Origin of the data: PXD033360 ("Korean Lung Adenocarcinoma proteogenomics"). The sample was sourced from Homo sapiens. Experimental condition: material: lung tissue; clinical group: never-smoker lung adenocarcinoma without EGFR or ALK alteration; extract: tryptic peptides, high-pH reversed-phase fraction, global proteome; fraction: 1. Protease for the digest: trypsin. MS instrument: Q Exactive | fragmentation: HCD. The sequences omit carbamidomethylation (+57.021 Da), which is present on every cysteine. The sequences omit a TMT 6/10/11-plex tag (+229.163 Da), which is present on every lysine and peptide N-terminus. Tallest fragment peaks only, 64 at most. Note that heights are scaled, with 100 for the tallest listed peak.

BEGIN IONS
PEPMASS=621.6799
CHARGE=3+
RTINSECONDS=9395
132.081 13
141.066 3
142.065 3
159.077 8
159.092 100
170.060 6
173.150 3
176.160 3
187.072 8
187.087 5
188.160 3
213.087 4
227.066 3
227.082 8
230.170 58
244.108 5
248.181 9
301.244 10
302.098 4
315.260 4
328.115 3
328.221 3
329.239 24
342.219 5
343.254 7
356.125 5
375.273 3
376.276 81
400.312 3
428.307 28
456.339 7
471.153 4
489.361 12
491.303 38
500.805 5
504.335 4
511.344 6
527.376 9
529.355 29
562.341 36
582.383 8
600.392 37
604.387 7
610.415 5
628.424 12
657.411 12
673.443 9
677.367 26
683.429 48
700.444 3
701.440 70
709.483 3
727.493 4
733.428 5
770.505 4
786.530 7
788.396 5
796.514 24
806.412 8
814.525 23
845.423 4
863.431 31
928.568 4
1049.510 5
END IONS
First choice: VVTATLWGEDADK
P(correct): 0.99
Monoisotopic mass: 1862.0191 Da | Precursor mass error: -0.7 ppm | Backbone bonds with an ion: 12 of 12 | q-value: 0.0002 | Protein's organism: Homo sapiens | Precursor neutral mass: 1862.018 Da
Matched peaks: {"y1": 376.276, "y2": 491.303, "y3": 562.341, "y4": 677.367, "y5": 806.412, "y6": 863.431, "y7": 1049.510, "b1": 329.239, "b2": 428.307, "b3": 529.355, "b4": 600.392, "b5": 701.440, "b6": 814.525, "y5-H2O": 788.396, "y6-H2O": 845.423, "b3-H2O": 511.344, "b4-H2O": 582.383, "b5-H2O": 683.429, "b6-H2O": 796.514, "a1": 301.244, "a2": 400.312, "a5": 673.443, "a6": 786.530, "int(GE-CO)": 159.077, "int(GE)": 187.072, "int(WG)": 244.108, "int(GED)": 302.098, "W immonium": 159.092, "whole tag": 230.170}